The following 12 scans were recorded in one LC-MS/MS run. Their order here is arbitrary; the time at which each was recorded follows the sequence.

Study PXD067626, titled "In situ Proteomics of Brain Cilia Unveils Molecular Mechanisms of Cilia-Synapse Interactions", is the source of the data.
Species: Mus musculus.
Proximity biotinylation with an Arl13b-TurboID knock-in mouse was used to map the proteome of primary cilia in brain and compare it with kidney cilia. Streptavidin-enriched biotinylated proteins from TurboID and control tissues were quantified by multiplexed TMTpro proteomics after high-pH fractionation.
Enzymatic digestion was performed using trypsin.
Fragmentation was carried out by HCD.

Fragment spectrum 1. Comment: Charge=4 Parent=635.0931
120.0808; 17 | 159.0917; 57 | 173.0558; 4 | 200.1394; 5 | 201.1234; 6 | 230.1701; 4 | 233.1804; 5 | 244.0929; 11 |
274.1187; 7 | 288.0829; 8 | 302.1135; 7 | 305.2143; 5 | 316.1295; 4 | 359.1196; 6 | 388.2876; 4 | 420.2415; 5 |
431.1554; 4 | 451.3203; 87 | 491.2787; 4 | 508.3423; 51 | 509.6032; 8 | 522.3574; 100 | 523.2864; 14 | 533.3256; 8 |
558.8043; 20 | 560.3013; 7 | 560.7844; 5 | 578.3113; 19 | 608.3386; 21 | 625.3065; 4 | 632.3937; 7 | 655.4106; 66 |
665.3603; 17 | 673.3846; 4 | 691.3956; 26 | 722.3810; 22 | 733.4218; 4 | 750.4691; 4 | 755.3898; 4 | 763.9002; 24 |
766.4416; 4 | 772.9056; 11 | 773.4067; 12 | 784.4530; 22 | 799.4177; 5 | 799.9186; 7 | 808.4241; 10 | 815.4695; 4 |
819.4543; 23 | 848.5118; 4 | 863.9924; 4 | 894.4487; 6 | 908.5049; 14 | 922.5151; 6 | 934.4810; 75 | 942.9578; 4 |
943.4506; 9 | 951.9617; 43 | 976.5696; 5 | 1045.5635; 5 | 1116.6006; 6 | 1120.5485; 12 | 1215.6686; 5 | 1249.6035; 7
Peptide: [+304.2071]-VEVFEHAVNNTAGDDLAK[+304.2071], 99%
Peak assignments:
451.3203 → y1+
522.3574 → y2+
750.4691 → y4+
922.5151 → y6+
533.3256 → b2+
632.3937 → b3+
908.5049 → b5+
1045.5635 → b6+
523.2864 → b6++
1116.6006 → b7+
558.8043 → b7++
1215.6686 → b8+
608.3386 → b8++
665.3603 → b9++
722.3810 → b10++
772.9056 → b11++
808.4241 → b12++
894.4487 → b14++
951.9617 → b15++
763.9002 → b11-H2O++
799.4177 → b12-H2O++
942.9578 → b15-H2O++
943.4506 → b15-NH3++
173.0558 → int. GD
244.0929 → int. AGD
288.0829 → int. GDD
359.1196 → int. AGDD
120.0808 → immonium F
305.2143 → tag ion
773.4067 → b11++ iso1
799.9186 → b12-H2O++ iso1
Eluted at 69.7 min

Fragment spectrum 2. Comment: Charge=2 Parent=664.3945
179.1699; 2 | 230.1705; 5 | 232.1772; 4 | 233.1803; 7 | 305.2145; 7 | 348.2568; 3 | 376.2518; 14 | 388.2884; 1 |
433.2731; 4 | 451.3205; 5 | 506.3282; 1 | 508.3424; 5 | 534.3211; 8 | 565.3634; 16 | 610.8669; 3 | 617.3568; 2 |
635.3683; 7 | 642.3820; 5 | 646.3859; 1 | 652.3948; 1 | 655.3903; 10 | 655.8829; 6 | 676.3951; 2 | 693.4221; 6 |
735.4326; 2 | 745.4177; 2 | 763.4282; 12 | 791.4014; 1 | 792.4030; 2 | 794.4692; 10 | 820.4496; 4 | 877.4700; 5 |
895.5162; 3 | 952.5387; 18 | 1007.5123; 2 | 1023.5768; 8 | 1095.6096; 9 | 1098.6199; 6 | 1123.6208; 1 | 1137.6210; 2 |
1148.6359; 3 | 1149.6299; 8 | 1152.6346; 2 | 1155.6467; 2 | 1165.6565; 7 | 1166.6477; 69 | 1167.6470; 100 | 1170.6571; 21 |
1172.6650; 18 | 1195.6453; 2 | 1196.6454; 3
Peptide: [+304.2071]-AGTTQGGK[+304.2071], 99%
Peak assignments:
451.3205 → y1+
508.3424 → y2+
565.3634 → y3+
693.4221 → y4+
794.4692 → y5+
895.5162 → y6+
952.5387 → y7+
376.2518 → b1+
433.2731 → b2+
534.3211 → b3+
635.3683 → b4+
763.4282 → b5+
820.4496 → b6+
877.4700 → b7+
676.3951 → y4-NH3+
617.3568 → b4-H2O+
745.4177 → b5-H2O+
348.2568 → a1+
506.3282 → a3+
735.4326 → a5+
655.3903 → precursor-H2O++
655.8829 → precursor-NH3++
305.2145 → tag ion
Eluted at 12.7 min

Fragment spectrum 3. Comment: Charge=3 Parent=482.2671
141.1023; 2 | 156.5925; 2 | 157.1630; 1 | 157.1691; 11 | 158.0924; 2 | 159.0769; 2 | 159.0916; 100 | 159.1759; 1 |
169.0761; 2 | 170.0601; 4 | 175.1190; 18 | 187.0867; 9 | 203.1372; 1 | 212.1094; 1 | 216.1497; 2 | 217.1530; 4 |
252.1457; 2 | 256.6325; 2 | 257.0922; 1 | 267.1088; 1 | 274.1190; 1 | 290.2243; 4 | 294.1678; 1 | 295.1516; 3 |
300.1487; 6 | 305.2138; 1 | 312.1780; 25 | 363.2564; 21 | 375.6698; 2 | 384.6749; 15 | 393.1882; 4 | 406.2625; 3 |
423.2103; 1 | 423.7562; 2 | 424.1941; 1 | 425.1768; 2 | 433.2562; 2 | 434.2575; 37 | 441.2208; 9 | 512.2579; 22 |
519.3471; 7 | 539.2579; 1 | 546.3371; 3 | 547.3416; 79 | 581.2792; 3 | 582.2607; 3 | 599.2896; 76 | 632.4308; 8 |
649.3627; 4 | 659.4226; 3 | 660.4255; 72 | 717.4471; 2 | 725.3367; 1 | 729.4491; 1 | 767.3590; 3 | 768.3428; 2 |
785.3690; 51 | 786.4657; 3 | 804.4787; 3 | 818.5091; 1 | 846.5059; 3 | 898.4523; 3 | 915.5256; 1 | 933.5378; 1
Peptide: [+304.2071]-ELLWSAEHR, 99%
Peak assignments:
175.1190 → y1+
312.1780 → y2+
156.5925 → y2++
441.2208 → y3+
512.2579 → y4+
256.6325 → y4++
599.2896 → y5+
300.1487 → y5++
785.3690 → y6+
393.1882 → y6++
898.4523 → y7+
434.2575 → b1+
547.3416 → b2+
660.4255 → b3+
846.5059 → b4+
933.5378 → b5+
158.0924 → y1-NH3+
294.1678 → y2-H2O+
295.1516 → y2-NH3+
423.2103 → y3-H2O+
424.1941 → y3-NH3+
212.1094 → y3-H2O++
581.2792 → y5-H2O+
582.2607 → y5-NH3+
767.3590 → y6-H2O+
768.3428 → y6-NH3+
384.6749 → y6-NH3++
915.5256 → b5-H2O+
406.2625 → a1+
519.3471 → a2+
632.4308 → a3+
818.5091 → a4+
159.0769 → int. SA
267.1088 → int. EH
274.1190 → int. WS
425.1768 → int. SAEH
159.0916 → immonium W
305.2138 → tag ion
Eluted at 42.7 min

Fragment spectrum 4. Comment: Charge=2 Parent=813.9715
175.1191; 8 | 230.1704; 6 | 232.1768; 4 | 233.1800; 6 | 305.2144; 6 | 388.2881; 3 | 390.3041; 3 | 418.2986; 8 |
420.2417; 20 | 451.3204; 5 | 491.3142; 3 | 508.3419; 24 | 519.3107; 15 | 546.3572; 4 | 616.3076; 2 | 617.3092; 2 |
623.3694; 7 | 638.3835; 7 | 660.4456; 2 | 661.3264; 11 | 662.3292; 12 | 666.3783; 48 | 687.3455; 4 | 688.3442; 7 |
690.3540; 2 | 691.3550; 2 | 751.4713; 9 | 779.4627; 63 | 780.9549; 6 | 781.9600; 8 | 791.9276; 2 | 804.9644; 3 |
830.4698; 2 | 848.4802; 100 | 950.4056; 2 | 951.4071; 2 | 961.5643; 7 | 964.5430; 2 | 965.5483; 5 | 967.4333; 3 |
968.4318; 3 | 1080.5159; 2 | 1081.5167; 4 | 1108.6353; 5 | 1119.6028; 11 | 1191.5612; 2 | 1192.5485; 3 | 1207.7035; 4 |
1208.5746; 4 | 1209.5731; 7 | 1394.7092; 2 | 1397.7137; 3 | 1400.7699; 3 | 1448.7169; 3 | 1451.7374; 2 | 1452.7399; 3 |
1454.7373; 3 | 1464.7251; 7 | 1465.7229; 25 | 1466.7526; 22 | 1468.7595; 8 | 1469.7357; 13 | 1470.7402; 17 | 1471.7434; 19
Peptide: [+304.2071]-DVFIPQDGK[+304.2071], 99%
Peak assignments:
451.3204 → y1+
508.3419 → y2+
623.3694 → y3+
848.4802 → y5+
961.5643 → y6+
1108.6353 → y7+
1207.7035 → y8+
420.2417 → b1+
519.3107 → b2+
666.3783 → b3+
779.4627 → b4+
1119.6028 → b7+
830.4698 → y5-H2O+
491.3142 → a2+
638.3835 → a3+
751.4713 → a4+
804.9644 → precursor-H2O++
305.2144 → tag ion
Eluted at 54.2 min

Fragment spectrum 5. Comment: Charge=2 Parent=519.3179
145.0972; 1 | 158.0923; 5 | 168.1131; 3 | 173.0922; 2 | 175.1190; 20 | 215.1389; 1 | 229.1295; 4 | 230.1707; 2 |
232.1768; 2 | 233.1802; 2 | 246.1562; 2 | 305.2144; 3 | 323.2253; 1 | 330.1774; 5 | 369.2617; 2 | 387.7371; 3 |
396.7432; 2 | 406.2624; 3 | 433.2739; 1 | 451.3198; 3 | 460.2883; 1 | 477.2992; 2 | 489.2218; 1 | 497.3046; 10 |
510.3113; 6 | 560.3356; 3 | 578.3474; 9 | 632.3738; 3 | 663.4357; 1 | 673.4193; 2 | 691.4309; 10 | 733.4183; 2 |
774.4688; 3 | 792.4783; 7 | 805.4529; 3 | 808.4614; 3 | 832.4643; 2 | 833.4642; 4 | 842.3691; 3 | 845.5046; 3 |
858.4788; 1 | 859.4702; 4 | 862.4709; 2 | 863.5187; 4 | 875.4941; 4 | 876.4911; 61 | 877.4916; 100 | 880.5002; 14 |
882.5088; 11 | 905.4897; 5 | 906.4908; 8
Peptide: [+304.2071]-TATITAR, 99%
Peak assignments:
175.1190 → y1+
246.1562 → y2+
460.2883 → y4+
632.3738 → y6+
406.2624 → b1+
477.2992 → b2+
578.3474 → b3+
691.4309 → b4+
792.4783 → b5+
863.5187 → b6+
158.0923 → y1-NH3+
229.1295 → y2-NH3+
330.1774 → y3-NH3+
560.3356 → b3-H2O+
673.4193 → b4-H2O+
774.4688 → b5-H2O+
845.5046 → b6-H2O+
663.4357 → a4+
510.3113 → precursor-H2O++
305.2144 → tag ion
Eluted at 16.1 min

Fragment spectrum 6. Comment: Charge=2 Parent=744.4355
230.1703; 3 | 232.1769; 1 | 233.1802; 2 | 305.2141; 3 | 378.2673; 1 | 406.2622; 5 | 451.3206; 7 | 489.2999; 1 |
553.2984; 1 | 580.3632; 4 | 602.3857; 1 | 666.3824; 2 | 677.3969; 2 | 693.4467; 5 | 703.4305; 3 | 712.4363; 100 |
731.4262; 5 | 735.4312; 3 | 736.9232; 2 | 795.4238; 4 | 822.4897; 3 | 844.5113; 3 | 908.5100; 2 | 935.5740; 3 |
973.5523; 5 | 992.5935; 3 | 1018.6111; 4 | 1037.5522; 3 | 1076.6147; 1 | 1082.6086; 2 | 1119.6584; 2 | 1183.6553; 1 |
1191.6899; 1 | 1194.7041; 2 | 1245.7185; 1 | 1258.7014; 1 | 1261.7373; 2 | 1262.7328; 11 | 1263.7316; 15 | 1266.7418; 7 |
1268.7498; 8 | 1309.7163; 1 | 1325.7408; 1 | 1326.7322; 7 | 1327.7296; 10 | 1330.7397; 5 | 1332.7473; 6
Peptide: [+304.2071]-TM[+15.9949]LELEK[+304.2071], 99%
Peak assignments:
451.3206 → y1+
580.3632 → y2+
693.4467 → y3+
822.4897 → y4+
935.5740 → y5+
1082.6086 → y6+
406.2622 → b1+
553.2984 → b2+
666.3824 → b3+
795.4238 → b4+
908.5100 → b5+
1037.5522 → b6+
1018.6111 → y6-CH4SO+
489.2999 → b2-CH4SO+
602.3857 → b3-CH4SO+
731.4262 → b4-CH4SO+
844.5113 → b5-CH4SO+
973.5523 → b6-CH4SO+
378.2673 → a1+
712.4363 → precursor-CH4SO++
735.4312 → precursor-H2O++
305.2141 → tag ion
Eluted at 45.6 min

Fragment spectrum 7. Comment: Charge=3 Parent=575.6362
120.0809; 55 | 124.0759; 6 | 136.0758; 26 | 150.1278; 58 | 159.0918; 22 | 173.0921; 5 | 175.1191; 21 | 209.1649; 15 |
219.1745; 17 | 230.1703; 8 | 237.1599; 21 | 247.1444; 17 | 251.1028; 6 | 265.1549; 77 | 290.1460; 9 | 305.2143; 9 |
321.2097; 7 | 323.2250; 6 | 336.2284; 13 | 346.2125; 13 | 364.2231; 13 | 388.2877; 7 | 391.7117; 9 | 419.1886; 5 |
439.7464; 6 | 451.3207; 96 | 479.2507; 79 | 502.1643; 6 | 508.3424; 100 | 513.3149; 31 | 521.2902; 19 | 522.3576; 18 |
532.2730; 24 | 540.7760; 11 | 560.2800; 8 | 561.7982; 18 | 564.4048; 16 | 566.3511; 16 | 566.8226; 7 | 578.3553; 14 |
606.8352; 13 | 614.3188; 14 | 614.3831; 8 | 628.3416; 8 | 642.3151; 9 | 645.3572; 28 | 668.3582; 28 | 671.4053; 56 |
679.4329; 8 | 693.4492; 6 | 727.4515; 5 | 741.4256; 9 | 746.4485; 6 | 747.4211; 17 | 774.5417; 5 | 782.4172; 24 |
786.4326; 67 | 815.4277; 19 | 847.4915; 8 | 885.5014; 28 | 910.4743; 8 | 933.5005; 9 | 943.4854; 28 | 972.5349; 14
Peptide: [+304.2071]-TDFFQHLLEDR, 99%
Peak assignments:
175.1191 → y1+
290.1460 → y2+
419.1886 → y3+
532.2730 → y4+
645.3572 → y5+
782.4172 → y6+
391.7117 → y6++
910.4743 → y7+
521.2902 → b2+
668.3582 → b3+
815.4277 → b4+
943.4854 → b5+
540.7760 → b6++
120.0809 → immonium F
305.2143 → tag ion
Eluted at 76.8 min

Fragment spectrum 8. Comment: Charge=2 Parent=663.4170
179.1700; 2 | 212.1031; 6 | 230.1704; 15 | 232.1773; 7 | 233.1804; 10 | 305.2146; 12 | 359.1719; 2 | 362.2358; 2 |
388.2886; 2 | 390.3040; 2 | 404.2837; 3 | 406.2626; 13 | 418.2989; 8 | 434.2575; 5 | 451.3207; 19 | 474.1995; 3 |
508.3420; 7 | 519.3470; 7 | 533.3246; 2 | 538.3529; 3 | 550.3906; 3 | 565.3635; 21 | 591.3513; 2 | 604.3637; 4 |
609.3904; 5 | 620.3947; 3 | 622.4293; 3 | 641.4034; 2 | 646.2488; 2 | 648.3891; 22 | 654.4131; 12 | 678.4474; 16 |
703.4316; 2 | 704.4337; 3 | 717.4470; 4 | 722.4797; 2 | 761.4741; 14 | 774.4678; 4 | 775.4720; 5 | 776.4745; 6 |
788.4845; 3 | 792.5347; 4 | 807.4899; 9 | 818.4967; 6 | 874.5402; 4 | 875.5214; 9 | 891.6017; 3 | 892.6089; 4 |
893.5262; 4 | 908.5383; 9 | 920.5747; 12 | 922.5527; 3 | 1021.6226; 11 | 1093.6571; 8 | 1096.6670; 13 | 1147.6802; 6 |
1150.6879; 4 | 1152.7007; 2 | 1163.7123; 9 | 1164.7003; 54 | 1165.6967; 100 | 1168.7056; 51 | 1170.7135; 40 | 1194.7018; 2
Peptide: [+304.2071]-TLELGGK[+304.2071], 99%
Peak assignments:
451.3207 → y1+
508.3420 → y2+
565.3635 → y3+
678.4474 → y4+
807.4899 → y5+
920.5747 → y6+
406.2626 → b1+
519.3470 → b2+
648.3891 → b3+
761.4741 → b4+
818.4967 → b5+
875.5214 → b6+
620.3947 → a3+
654.4131 → precursor-H2O++
305.2146 → tag ion
Eluted at 43.9 min

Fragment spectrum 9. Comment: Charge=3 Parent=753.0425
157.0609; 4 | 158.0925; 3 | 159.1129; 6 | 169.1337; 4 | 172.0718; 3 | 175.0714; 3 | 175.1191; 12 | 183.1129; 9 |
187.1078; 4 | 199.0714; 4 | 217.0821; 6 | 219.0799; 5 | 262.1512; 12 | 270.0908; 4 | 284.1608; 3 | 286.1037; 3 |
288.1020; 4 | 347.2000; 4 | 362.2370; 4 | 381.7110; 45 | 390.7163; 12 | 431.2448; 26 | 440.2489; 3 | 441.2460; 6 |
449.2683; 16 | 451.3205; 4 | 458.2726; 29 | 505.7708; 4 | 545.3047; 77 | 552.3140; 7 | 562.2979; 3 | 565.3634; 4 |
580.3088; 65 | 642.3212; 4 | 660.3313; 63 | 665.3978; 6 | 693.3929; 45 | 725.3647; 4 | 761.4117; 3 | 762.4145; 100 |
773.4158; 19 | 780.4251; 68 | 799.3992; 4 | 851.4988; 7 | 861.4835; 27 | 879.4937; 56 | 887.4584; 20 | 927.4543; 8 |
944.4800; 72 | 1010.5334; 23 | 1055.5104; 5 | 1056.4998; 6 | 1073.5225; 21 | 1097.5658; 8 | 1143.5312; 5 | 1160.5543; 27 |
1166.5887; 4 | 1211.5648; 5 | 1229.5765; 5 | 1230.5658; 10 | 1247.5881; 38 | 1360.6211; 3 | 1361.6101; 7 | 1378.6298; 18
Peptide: [+304.2071]-GSMISVMSSEGNIDSPVSR, 99%
Peak assignments:
175.1191 → y1+
262.1512 → y2+
458.2726 → y4+
545.3047 → y5+
660.3313 → y6+
773.4158 → y7+
887.4584 → y8+
944.4800 → y9+
1073.5225 → y10+
1160.5543 → y11+
1247.5881 → y12+
1378.6298 → y13+
362.2370 → b1+
449.2683 → b2+
580.3088 → b3+
693.3929 → b4+
780.4251 → b5+
879.4937 → b6+
1010.5334 → b7+
1097.5658 → b8+
158.0925 → y1-NH3+
441.2460 → y4-NH3+
642.3212 → y6-H2O+
927.4543 → y9-NH3+
1055.5104 → y10-H2O+
1056.4998 → y10-NH3+
1143.5312 → y11-NH3+
1229.5765 → y12-H2O+
1230.5658 → y12-NH3+
1360.6211 → y13-H2O+
1361.6101 → y13-NH3+
562.2979 → b3-H2O+
762.4145 → b5-H2O+
861.4835 → b6-H2O+
1166.5887 → b9-H2O+
552.3140 → a3+
665.3978 → a4+
851.4988 → a6+
157.0609 → int. SS-H2O
159.1129 → int. SV-CO
172.0718 → int. GN
175.0714 → int. SS
187.1078 → int. SV
199.0714 → int. SE-H2O
217.0821 → int. SE
219.0799 → int. SM
284.1608 → int. SPV
Eluted at 65.6 min

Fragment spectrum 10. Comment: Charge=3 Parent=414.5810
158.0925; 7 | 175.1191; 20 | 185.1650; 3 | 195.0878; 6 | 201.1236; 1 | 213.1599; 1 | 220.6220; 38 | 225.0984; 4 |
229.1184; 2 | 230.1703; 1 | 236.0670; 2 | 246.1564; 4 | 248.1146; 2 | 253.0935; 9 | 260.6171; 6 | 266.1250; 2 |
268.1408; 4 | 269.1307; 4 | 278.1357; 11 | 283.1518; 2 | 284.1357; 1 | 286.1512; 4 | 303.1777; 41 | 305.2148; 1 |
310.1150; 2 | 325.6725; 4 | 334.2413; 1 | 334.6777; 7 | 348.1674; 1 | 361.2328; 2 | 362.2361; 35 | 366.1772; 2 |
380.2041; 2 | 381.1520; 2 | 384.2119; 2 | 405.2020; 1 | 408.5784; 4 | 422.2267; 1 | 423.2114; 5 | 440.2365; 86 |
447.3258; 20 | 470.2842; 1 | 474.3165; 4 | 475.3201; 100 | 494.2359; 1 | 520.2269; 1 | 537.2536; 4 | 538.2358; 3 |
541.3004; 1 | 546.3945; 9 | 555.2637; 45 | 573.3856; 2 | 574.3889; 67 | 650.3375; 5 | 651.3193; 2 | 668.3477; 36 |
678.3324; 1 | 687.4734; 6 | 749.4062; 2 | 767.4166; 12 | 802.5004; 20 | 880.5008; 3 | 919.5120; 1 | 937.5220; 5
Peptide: [+304.2071]-GLVLDHGAR, 99%
Peak assignments:
175.1191 → y1+
246.1564 → y2+
303.1777 → y3+
440.2365 → y4+
220.6220 → y4++
555.2637 → y5+
278.1357 → y5++
668.3477 → y6+
334.6777 → y6++
767.4166 → y7+
384.2119 → y7++
880.5008 → y8+
362.2361 → b1+
475.3201 → b2+
574.3889 → b3+
687.4734 → b4+
802.5004 → b5+
470.2842 → b6++
158.0925 → y1-NH3+
286.1512 → y3-NH3+
422.2267 → y4-H2O+
423.2114 → y4-NH3+
537.2536 → y5-H2O+
538.2358 → y5-NH3+
269.1307 → y5-H2O++
650.3375 → y6-H2O+
651.3193 → y6-NH3+
325.6725 → y6-H2O++
749.4062 → y7-H2O+
334.2413 → a1+
447.3258 → a2+
546.3945 → a3+
408.5784 → precursor-H2O+++
185.1650 → int. LV-CO
195.0878 → int. HG
201.1236 → int. LD-CO
213.1599 → int. LV
225.0984 → int. DH-CO
229.1184 → int. LD
253.0935 → int. DH
266.1250 → int. HGA
310.1150 → int. DHG
366.1772 → int. LDH
381.1520 → int. DHGA
305.2148 → tag ion
Eluted at 23.6 min

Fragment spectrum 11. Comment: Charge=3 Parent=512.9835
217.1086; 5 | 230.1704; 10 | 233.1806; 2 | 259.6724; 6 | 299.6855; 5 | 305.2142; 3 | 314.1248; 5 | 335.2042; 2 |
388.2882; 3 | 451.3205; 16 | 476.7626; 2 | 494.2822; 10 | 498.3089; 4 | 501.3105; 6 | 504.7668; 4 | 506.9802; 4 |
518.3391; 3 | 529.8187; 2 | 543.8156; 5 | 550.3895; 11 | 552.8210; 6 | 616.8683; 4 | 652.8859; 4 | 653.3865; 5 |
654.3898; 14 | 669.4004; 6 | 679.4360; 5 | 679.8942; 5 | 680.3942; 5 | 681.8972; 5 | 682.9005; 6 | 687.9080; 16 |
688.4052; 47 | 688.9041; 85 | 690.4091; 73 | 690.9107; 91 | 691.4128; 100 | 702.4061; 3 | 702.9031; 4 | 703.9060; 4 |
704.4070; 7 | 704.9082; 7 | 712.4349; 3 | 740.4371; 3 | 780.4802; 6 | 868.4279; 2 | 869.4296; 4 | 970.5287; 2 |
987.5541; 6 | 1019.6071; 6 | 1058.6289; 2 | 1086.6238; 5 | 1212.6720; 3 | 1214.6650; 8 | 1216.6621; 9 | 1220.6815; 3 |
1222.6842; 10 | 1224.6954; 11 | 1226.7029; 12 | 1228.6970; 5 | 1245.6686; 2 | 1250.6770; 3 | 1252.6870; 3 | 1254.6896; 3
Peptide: [+304.2071]-GRPAATEVK[+304.2071], 99%
Peak assignments:
451.3205 → y1+
550.3895 → y2+
679.4360 → y3+
780.4802 → y4+
1019.6071 → y7+
518.3391 → b2+
259.6724 → b2++
987.5541 → b7+
494.2822 → b7++
1086.6238 → b8+
543.8156 → b8++
501.3105 → b2-NH3+
299.6855 → b3-NH3++
669.4004 → b4-NH3+
335.2042 → b4-NH3++
740.4371 → b5-NH3+
970.5287 → b7-NH3+
1058.6289 → a8+
506.9802 → precursor-H2O+++
305.2142 → tag ion
Eluted at 18.6 min

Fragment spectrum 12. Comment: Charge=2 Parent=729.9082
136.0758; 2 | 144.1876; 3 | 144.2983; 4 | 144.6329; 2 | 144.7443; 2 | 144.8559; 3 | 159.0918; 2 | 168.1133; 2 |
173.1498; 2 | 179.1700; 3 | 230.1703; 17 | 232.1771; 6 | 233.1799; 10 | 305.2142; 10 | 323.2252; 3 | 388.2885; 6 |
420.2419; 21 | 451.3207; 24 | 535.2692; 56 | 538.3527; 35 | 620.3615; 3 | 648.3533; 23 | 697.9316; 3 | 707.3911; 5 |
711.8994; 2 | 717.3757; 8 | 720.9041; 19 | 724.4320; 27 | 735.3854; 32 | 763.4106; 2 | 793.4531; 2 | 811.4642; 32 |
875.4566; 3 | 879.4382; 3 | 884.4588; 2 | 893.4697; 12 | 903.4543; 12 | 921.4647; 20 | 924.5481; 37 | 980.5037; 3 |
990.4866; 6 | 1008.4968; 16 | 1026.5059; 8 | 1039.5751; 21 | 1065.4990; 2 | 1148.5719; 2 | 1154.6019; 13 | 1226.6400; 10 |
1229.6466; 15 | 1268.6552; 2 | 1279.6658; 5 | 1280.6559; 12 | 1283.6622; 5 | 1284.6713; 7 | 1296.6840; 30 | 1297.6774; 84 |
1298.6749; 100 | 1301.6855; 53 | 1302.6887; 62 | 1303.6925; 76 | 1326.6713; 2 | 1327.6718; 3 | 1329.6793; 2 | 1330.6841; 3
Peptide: [+304.2071]-DDLSWSK[+304.2071], 99%
Peak assignments:
451.3207 → y1+
538.3527 → y2+
724.4320 → y3+
811.4642 → y4+
924.5481 → y5+
1039.5751 → y6+
420.2419 → b1+
535.2692 → b2+
648.3533 → b3+
735.3854 → b4+
921.4647 → b5+
1008.4968 → b6+
793.4531 → y4-H2O+
717.3757 → b4-H2O+
903.4543 → b5-H2O+
990.4866 → b6-H2O+
620.3615 → a3+
707.3911 → a4+
893.4697 → a5+
980.5037 → a6+
720.9041 → precursor-H2O++
159.0918 → immonium W
305.2142 → tag ion
Eluted at 49.0 min